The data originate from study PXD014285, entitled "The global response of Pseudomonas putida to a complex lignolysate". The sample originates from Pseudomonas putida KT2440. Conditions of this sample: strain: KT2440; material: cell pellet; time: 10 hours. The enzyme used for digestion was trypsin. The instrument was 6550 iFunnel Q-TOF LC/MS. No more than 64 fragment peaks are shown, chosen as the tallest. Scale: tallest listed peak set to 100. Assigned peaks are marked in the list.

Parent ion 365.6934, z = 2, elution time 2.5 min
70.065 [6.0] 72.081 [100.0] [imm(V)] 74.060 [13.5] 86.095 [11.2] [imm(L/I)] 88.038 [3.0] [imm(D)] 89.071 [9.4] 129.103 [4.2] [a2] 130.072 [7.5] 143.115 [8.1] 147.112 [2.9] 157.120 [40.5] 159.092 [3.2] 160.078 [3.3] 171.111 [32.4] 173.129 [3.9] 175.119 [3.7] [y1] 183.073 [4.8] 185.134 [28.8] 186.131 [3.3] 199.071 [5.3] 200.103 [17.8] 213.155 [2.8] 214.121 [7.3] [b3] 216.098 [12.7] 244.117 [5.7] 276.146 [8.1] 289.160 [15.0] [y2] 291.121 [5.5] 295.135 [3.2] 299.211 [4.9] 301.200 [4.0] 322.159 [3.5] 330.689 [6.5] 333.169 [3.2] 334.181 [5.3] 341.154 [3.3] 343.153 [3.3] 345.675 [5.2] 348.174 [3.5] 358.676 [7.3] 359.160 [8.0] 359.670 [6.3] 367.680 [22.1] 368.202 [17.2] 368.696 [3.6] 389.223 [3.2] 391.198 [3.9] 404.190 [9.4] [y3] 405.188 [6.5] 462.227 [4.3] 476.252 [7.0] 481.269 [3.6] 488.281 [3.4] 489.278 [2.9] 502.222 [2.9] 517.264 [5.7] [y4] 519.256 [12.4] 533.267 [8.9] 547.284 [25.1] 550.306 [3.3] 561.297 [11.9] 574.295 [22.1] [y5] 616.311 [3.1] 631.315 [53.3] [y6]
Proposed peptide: VGGIDNR
Confidence in the match: 99%
Calculated mass: 729.3770 Da | Matched intensity: 35% | Protein match: Isocitrate dehydrogenase [NADP] (idh, Q88FS1) | Residues: 652-658 | Stretches of unproven order: none